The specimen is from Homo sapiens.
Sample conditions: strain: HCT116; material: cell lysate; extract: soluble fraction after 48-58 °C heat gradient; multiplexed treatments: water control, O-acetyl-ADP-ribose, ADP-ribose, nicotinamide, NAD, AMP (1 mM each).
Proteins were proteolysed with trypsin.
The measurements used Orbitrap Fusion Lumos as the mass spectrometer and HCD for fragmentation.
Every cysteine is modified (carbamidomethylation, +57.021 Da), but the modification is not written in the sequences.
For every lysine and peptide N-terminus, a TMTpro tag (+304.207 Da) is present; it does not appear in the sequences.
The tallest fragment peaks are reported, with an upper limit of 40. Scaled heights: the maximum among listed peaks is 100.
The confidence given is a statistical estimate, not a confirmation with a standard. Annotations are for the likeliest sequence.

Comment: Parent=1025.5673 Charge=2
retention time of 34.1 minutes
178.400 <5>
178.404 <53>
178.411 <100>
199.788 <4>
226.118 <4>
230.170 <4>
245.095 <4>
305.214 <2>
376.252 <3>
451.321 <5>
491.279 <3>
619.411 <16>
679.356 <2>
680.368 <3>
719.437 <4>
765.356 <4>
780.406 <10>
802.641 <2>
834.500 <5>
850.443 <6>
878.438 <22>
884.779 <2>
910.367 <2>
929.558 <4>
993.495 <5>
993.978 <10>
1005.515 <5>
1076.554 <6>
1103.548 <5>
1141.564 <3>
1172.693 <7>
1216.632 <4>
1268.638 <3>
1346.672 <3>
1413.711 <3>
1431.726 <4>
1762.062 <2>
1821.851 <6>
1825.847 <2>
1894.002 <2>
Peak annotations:
451.321 → y1+ +K
619.411 → y3+ +PA
834.500 → y5+ +SQ
1172.693 → y8+ +PQI
376.252 → b1+ +A
491.279 → b2+ +D
765.356 → b5+ +CGG
878.438 → b6+ +L
1103.548 → b8+ +PQ
1216.632 → b9+ +I
1431.726 → b11+ +SQ
1413.711 → b11-H2O+
850.443 → a6+
305.214 → tag ion
Possible peptides:
1. ADCGGLPQISQPAK [very strong, 99%]
Mods: only the fixed ones | Molecular formula: C76[13C]14H150N20[15N]4O27S | Calculated monoisotopic mass: 2049.1174 Da | Matched intensity: 26% | Neutral mass: 2049.120 Da | Termini: one end was not made by the enzyme